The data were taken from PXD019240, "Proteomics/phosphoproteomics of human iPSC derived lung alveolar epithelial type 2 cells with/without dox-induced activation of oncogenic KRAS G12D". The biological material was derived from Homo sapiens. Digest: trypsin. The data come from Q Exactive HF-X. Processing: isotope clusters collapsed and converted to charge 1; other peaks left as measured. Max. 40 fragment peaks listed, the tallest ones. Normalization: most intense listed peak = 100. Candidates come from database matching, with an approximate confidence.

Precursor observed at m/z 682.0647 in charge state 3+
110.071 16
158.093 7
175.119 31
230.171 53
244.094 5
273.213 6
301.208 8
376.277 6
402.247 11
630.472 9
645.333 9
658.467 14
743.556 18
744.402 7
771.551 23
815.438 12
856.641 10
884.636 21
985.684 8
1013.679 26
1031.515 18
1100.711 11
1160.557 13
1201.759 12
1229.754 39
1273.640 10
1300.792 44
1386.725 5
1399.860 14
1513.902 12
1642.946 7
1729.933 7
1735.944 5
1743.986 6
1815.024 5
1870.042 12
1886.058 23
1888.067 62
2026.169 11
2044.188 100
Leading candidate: (+229.16)-AK(+229.16)LLESEAVNENLR [very high]
Mods: a TMT 6/10/11-plex tag on the N-terminus and a TMT 6/10/11-plex tag on K2 | Chemical formula: C83[13C]8H156N22[15N]2O28 | Matched intensity: 80% | Backbone bonds with an ion: 12 of 13 | From protein: Kinesin-like protein KIF21A (KIF21A, Q7Z4S6) | Position in protein: 491-504 | Organism: Homo sapiens | Neutral mass: 2043.172 Da | Residues the ladder does not order: N12-L13
Ions assigned: prec 2044.19, tag ion 230.17, b8 1300.79, b7 1229.75, y1 175.12, b5 1013.68, b3 771.55, b4 884.64, a3 743.56, y9 1031.52, b2 658.47, b9 1399.86, y10 1160.56, a7 1201.76, y7 815.44, b10 1513.90, y3 402.25, b6 1100.71, a4 856.64, y11 1273.64, y5 645.33, a2 630.47, a5 985.68, b1 301.21, y6 744.40, b11 1642.95, y1-NH3 158.09, y13 1743.99, a1 273.21, y12 1386.73, int. NE 244.09